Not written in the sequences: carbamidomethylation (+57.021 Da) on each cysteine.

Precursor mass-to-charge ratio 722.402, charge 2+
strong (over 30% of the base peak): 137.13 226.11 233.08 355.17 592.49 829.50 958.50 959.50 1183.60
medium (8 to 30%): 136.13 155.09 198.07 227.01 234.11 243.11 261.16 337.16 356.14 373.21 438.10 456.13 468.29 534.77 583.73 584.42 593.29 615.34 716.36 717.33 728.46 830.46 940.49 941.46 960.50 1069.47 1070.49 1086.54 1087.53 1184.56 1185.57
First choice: LFPQETLFLEAK[Label:13C(6)15N(2)] [99%]
Modified residues: a heavy SILAC label on K12; Elemental formula: C63[13C]6H106N12[15N]2O19; Calculated monoisotopic mass: 1442.7901 Da; Matched intensity: 81%; Cleavages seen: 8 of 11; Protein's organism: Homo sapiens
Peak identities:
y1-H2O	137.13
y1	155.09
y2	226.11
a2	233.08
b2-H2O	243.11
b2	261.16
y3-H2O	337.16
y3	355.17
y3 isotope	356.14
y4 or b4-H2O	468.29
y9-H2O²⁺	534.77
y10²⁺	592.49
b5 or y5	615.34
b6	716.36
b6 isotope	717.33
y6	728.46
y7	829.50
y7 isotope	830.46
y8-H2O	940.49
y8	958.50
y8 isotope	959.50
y9-NH3	1069.47
y9-NH3 isotope	1070.49
y9	1086.54
y9 isotope	1087.53
y10	1183.60
y10 isotope	1184.56

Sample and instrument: Sampled organism(s): Homo sapiens. Acquisition instrument: Orbitrap Fusion. Fragment tolerance: 0.5 m/z.